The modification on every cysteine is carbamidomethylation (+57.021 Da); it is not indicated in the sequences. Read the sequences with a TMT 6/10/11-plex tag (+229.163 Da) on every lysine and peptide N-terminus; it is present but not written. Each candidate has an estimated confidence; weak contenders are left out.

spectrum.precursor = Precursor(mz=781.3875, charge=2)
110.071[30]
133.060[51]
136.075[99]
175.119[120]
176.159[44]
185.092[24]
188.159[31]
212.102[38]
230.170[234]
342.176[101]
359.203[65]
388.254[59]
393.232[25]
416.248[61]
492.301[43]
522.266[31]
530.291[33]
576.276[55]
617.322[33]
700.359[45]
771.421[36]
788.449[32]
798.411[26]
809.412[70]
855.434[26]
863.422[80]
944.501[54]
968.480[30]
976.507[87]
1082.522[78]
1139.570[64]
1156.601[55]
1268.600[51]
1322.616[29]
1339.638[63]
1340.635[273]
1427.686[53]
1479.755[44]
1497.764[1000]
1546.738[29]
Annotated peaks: 136.075 (Imm-Y), 175.119 (y1), 230.170 (whole tag), 342.176 (y3-NH3), 359.203 (y3), 388.254 (a1), 416.248 (b1), 522.266 (y4), 530.291 (b2), 617.322 (b3), 700.359 (b4-CH4SO), 798.411 (y6), 863.422 (b5-CH4SO), 968.480 (y8-CH4SO), 976.507 (b6-CH4SO), 1082.522 (y9-CH4SO), 1139.570 (b7-CH4SO)
Ranking:
1. WNSM(ox)YLYPSR, high
Mods: oxidation on M4
Calculated mass: 1560.7598 Da
Share of listed intensity explained: 37%
Backbone bonds with an ion: 7 of 9
Protein match: Acid phosphatase (NEMVEDRAFT_v1g239170, A7RLP2)
Species: Nematostella vectensis
Observed mass: 1560.760 Da

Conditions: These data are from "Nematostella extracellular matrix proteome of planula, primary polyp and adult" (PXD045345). The biological material was derived from Nematostella vectensis. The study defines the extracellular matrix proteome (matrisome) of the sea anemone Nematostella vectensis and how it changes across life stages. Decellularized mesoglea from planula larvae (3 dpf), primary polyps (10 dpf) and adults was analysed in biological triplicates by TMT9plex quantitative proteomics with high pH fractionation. Recorded for this sample: material: decellularized mesoglea (extracellular matrix). Proteins were subjected to digestion with trypsin. Mass spectrometer: Q Exactive.